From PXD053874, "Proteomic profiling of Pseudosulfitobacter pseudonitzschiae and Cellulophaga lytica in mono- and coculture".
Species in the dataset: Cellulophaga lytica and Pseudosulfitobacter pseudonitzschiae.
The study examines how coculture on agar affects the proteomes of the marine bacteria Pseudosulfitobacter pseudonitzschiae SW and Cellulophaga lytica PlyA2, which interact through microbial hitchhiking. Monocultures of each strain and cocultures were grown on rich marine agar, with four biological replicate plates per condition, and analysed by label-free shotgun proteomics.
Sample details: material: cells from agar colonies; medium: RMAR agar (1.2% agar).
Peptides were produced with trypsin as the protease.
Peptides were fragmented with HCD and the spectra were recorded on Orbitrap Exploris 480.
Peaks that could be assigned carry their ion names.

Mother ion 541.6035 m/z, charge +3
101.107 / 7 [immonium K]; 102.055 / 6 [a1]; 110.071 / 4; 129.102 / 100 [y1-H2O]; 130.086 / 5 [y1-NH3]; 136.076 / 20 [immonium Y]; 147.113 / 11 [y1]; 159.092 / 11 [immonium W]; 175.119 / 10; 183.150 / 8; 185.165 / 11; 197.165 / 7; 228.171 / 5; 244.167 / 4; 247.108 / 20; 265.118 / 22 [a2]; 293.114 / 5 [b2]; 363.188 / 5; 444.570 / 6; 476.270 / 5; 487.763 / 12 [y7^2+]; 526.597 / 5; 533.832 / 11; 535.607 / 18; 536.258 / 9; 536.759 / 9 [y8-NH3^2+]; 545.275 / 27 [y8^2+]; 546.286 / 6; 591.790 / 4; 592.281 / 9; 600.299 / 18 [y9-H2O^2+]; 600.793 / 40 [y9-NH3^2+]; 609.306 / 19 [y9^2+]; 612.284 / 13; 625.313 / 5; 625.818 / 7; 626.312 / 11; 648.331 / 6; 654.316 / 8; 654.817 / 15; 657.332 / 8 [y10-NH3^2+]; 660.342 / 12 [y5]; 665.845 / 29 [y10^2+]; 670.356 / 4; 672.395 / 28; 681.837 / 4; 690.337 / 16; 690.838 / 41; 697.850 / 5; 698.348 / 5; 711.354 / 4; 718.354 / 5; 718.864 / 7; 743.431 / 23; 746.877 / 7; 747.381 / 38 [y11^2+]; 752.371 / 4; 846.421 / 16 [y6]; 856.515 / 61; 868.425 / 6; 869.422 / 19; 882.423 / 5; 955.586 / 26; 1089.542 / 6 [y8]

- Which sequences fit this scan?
  EYLQDKWNNERK
Match confidence: very high
Likely co-fragmented peptide: KVIAPVISEK, charge 2, m/z 542.34; its peaks: 228.171 -> b2; 363.188 -> y3; 476.270 -> y4; 672.395 -> y6; 743.431 -> y7; 856.515 -> y8; 955.586 -> y9